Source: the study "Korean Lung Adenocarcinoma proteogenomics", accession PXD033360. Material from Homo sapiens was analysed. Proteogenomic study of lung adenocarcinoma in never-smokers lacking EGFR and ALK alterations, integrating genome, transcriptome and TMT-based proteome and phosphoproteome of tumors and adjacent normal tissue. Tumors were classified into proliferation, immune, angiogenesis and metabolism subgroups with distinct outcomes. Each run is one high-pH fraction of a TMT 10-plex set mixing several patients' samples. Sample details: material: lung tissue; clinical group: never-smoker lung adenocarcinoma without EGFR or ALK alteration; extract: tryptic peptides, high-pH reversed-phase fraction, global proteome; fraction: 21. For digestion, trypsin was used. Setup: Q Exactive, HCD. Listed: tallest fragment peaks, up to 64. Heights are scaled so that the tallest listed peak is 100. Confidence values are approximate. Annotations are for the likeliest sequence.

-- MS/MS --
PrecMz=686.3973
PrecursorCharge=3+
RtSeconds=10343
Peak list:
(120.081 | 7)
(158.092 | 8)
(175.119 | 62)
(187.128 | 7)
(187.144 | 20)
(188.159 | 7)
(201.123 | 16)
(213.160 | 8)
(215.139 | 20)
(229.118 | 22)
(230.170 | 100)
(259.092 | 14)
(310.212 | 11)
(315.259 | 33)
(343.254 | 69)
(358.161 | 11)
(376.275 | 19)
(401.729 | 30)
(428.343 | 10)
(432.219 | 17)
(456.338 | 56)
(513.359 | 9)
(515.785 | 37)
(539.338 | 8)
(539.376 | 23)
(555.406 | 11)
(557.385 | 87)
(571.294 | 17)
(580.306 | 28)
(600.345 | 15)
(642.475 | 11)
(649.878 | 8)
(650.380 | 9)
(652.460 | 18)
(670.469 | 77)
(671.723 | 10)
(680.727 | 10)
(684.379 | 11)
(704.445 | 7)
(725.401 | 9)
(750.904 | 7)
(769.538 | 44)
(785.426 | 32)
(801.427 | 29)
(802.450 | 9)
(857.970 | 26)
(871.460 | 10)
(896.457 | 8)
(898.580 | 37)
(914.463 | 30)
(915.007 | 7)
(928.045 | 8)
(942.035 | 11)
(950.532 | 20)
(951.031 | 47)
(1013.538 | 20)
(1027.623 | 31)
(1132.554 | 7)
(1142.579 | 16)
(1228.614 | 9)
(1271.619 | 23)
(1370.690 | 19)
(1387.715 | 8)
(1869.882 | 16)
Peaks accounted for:
  158.092 y1-NH3
  175.119 y1
  187.144 int IT-CO
  201.123 int VE-CO
  213.160 int IV
  215.139 int IT
  229.118 int VE
  230.170 whole tag
  259.092 int EE
  315.259 a1
  343.254 b1
  358.161 int VEE
  401.729 y6++
  428.343 a2
  432.219 y3
  456.338 b2
  515.785 y8++
  539.376 b3-H2O
  557.385 b3
  571.294 y4-NH3
  580.306 y9++
  642.475 a4
  652.460 b4-H2O
  670.469 b4
  680.727 parent-NH3+++
  684.379 y5-NH3
  750.904 y12++
  769.538 b5
  785.426 y6-NH3
  801.427 y13++
  802.450 y6
  857.970 y14++
  898.580 b6
  914.463 y7-NH3
  942.035 b14++
  1013.538 y8-NH3
  1027.623 b7
  1142.579 y9-NH3
  1271.619 y10-NH3
  1370.690 y11-NH3
  1387.715 y11
Possible identities:
1. (tmt)-LITIVEEVETLRQER [0.99]
Formula: C87[13C]4H158N23[15N]O29
Calculated mass: 2056.1731 Da
Mass error: -1.5 ppm
Explained intensity: 81%
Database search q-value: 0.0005
From protein: Plectin (PLEC, Q15149)
Location: 3425-3439
Protein's organism: Homo sapiens
Neutral mass: 2056.170 Da
Termini: one end was not made by the enzyme